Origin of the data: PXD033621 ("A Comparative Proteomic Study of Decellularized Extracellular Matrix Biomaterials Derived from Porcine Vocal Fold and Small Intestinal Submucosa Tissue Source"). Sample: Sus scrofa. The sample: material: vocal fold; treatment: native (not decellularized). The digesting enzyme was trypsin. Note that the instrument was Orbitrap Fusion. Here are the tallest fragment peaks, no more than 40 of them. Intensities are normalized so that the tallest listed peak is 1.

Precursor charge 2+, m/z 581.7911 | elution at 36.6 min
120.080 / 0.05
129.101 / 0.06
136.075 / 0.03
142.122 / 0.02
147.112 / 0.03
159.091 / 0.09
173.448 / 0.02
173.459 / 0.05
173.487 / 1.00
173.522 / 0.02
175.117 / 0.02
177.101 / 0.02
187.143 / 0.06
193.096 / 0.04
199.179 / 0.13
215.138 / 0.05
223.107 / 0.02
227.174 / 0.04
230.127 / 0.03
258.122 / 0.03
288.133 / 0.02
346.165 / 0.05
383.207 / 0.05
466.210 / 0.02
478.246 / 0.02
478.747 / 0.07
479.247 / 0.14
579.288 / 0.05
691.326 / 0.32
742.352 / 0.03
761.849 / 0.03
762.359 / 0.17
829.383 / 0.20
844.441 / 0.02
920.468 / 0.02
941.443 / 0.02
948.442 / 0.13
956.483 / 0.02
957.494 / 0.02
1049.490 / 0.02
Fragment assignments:
147.11 → y1
691.33 → y7
346.17 → y7²⁺
762.36 → y8
948.44 → y9
1049.49 → y10
215.14 → b2
129.10 → y1-H2O
466.21 → y9-NH3²⁺
383.21 → b3-H2O
187.14 → a2
159.09 → imm W
Peptide call: ITWAPSGSTDK
Certainty: 0.99
Elemental formula: C51H79N13O18
Calculated monoisotopic mass: 1161.5666 Da
Mass error: +0.9 ppm
Bond coverage: 5 of 10